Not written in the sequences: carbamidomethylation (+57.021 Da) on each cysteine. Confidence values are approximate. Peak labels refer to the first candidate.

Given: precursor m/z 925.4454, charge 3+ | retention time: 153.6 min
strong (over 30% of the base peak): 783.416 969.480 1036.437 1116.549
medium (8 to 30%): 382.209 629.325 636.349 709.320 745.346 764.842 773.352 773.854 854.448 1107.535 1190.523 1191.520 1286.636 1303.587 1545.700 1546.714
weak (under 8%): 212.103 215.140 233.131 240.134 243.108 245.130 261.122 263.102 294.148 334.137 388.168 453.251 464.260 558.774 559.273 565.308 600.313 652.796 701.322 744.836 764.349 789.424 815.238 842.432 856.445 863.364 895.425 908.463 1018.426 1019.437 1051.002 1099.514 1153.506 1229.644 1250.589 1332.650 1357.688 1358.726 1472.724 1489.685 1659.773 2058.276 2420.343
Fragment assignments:
y10: 1116.549
y9: 969.480
b9: 1036.437
y7: 783.416
y12: 1286.636
y8: 854.448
b12: 1303.587
b11 13C: 1191.520
b11: 1190.523
b15 13C: 1546.714
b15: 1545.700
b15-NH3++: 764.842
y6: 636.349
b15++ 13C: 773.854
b15++: 773.352
b13++: 709.320
internal-PGIN: 382.209
y13: 1357.688
b14++: 744.836
y11: 1229.644
y5: 565.308
b6: 701.322
internal-NAG: 243.108
y10++ 13C: 559.273
y10-NH3: 1099.514
b15-H2O++: 764.349
b9-H2O 13C: 1019.437
b9-H2O: 1018.426
y10++: 558.774
y4: 464.260
internal-FN[Deamidated]A: 334.137
internal-FN[Deamidated]: 263.102
b2: 215.140
Likeliest peptide: TLGEYHGYDPGINAGIFN[Deamidated]AFATAAFR
Confidence: 99%
Monoisotopic mass: 2773.3136 Da
Error: +0.3 ppm
Protein: Peroxidasin homolog (PXDN, Q92626)
Location: 1046-1071
Neutral mass: 2773.314 Da
Residues whose order the peaks leave open: T1-L2, G3-H6, G7-D9, P10-G11, A23-R26

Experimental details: The specimen is from Homo sapiens. Experimental condition: strain: OVCAR3; material: exosomes from cell culture; health: epithelial ovarian cancer; method: Q Exactive LC-MS/MS. Digest: trypsin. Which fragmentation method? HCD.